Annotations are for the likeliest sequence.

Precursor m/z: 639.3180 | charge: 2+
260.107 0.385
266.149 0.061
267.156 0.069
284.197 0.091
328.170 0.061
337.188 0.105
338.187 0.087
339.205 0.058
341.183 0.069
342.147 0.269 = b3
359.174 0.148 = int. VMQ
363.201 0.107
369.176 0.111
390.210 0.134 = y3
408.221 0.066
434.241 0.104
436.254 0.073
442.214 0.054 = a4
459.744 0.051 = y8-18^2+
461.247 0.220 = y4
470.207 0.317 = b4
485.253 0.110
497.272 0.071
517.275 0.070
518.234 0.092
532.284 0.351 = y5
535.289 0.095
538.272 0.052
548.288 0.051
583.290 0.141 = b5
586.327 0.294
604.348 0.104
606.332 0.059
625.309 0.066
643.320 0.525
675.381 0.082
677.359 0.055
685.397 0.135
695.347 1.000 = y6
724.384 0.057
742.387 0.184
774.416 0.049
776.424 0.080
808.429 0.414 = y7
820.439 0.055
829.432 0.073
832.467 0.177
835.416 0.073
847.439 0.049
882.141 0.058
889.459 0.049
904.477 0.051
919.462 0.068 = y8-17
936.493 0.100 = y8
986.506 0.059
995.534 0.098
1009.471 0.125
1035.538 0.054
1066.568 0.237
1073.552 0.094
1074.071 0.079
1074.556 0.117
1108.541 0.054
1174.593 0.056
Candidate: [Gln->pyro-Glu]-QVMQIYAATNR
Estimated probability: 0.99
Modified residues: cyclisation to pyroglutamate on the N-terminus
Calculated mass: 1276.6234 Da
Precursor error: -1.5 ppm
Explained intensity: 38%
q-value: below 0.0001
Protein: ATP synthase subunit alpha (atpA, Q07405)
Taxon: Myxococcus xanthus
Residues whose order the peaks leave open: Q1-M3, T9-R11
Further peaks fit a co-eluting peptide: VAAPPPAATPAAPAPAAEKPVEKPGHQVTSPFVGTFYR, 6+, precursor 638.34. Ions: b4 339.205, b5 436.254, y3 485.253, b7 604.348, y5 643.320, b8 675.381, y6 742.387, y7 889.459, y8 986.506, y10 1174.593

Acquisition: Sample species: Myxococcus xanthus. Sample conditions: material: cells; treatment: biotin 100 µM and cephalexin 35 µg/ml; time: 4 h; medium: 1% CTT liquid medium; extract: streptavidin enrichment of biotinylated proteins, on-bead tryptic digest. Cleaved with trypsin. Instrument and fragmentation method: Orbitrap Exploris 480, HCD.